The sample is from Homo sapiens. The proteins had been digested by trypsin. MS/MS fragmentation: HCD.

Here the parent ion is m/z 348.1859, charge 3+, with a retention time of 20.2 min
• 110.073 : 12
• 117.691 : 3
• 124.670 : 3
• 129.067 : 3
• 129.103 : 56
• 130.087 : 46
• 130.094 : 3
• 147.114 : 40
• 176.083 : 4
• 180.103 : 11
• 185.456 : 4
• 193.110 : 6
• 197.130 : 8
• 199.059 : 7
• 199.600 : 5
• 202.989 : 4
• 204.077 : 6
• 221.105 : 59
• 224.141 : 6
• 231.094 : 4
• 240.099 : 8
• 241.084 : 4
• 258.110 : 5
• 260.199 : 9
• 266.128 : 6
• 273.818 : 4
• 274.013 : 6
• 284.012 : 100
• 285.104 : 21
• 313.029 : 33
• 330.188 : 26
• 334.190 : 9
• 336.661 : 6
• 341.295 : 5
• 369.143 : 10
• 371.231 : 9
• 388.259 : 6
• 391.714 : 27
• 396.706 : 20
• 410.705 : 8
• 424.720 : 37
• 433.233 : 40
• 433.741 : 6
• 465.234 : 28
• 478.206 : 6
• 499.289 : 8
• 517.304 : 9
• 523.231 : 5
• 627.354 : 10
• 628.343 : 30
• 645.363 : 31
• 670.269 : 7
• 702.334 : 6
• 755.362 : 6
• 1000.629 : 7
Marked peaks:
y1 147.114
y2 260.199
y3 388.259
y4 517.304
y5 645.363
y6^2 391.714
y7^2 465.234
b3^2 199.600
y1-H2O 129.103
y1-NH3 130.087
y3-NH3 371.231
y4-H2O 499.289
y5-H2O 627.354
y7-CH4SO^2 433.233
b2-CH4SO 197.130
b3-CH4SO 334.190
internal-HQEQ 523.231
imm. H 110.073
Peptide call: LM[Oxidation]HQEQLK
Probability: 99%
Modifications: oxidation on M2; Calculated monoisotopic mass: 1041.5277 Da; Order taken from the database: none